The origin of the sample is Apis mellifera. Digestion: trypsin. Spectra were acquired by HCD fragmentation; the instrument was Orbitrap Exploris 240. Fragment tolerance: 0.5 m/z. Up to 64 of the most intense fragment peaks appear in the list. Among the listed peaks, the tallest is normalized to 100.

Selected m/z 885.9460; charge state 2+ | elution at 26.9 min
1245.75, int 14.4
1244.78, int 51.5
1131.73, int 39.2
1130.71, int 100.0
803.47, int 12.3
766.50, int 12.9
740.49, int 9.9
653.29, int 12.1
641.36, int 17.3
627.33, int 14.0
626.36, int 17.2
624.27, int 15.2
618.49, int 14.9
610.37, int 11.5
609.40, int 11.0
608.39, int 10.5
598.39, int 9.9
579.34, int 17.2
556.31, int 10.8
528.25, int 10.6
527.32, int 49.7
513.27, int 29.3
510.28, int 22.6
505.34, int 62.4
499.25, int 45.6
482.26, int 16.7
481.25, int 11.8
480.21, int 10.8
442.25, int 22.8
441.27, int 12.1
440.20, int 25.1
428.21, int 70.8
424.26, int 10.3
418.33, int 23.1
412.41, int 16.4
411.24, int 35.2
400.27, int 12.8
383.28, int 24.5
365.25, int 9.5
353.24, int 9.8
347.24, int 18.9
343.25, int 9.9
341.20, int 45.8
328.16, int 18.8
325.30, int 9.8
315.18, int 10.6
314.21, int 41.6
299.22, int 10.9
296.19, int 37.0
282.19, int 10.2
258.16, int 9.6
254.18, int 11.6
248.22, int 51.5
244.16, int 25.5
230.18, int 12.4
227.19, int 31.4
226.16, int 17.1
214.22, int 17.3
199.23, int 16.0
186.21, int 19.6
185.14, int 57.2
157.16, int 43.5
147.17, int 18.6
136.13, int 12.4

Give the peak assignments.
147.17 → y1+ +K
248.22 → y2+ +T
347.24 → y3+ +V
418.33 → y4+ +A
505.34 → y5+ +S
618.49 → y6+ +I
803.47 → y8+ +NA
1130.71 → y11+ +PTE
1244.78 → y12+ +N
185.14 → b2+ +SP
314.21 → b3+ +E
428.21 → b4+ +N
527.32 → b5+ +V
641.36 → b6+ +N
230.18 → y2-H2O+
296.19 → b3-H2O+
411.24 → b4-NH3+
510.28 → b5-NH3+
624.27 → b6-NH3+
157.16 → a2+
400.27 → a4+ or y4-H2O+
528.25 → b5+ M+1
1131.73 → y11+ M+1
1245.75 → y12+ M+1

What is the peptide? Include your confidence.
{"SPENVNPTENAISAVTK": "secure, 99%"}

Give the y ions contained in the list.
y1, y2, y3, y4, y5, y6, y8, y11 and y12.

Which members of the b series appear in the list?
b2, b3, b4, b5 and b6.

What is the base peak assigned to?
What appears at m/z 1130.71 is y11+, namely the last 11 residues (PTENAISAVTK), charge 1+.

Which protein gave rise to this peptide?
Importin-5 (LOC724927, A0A7M7L2L1), residues 971 to 987.